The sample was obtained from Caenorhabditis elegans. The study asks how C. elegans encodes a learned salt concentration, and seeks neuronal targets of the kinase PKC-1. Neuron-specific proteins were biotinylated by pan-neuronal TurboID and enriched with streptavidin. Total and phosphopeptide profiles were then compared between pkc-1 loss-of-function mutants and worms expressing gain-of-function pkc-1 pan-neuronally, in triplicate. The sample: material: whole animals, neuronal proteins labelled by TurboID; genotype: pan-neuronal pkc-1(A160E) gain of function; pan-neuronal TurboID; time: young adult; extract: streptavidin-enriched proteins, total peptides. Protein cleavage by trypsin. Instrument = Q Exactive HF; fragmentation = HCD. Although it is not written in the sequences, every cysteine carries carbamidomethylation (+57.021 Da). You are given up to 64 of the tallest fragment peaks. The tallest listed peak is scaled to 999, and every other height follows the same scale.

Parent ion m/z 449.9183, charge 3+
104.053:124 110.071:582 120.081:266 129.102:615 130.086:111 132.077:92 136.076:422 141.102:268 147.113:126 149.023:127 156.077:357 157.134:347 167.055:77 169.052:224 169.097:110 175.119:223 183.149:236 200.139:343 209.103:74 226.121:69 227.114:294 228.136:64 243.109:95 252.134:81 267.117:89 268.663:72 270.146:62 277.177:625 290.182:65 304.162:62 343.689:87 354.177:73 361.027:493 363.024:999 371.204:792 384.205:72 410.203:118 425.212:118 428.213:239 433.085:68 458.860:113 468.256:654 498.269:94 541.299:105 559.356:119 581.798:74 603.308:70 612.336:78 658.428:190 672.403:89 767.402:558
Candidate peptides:
  AKGNPIPATSAIAH | 99%
PTMs: none
Theoretical neutral mass: 1346.7306 Da
Intensity explained: 41%
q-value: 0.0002
Protein match: Probable S-adenosylmethionine synthase 1 (sams-1, O17680)
Location: 390-403
Order taken from the database: A1-K2, G3-N4, P7-T9, S10-I12
Assignments: 110.071: imm(H) | 120.081: b3-H2O²⁺ | 156.077: y1 | 200.139: b2 | 209.103: y2-H2O | 226.121: b5-NH3²⁺ | 227.114: y2 | 252.134: PAT-H2O internal | 270.146: PAT internal | 354.177: b4-NH3 | 371.204: b4 | 384.205: y8²⁺ | 428.213: PATSA internal | 468.256: b5 | 498.269: y5 | 541.299: PATSAI internal | 767.402: y8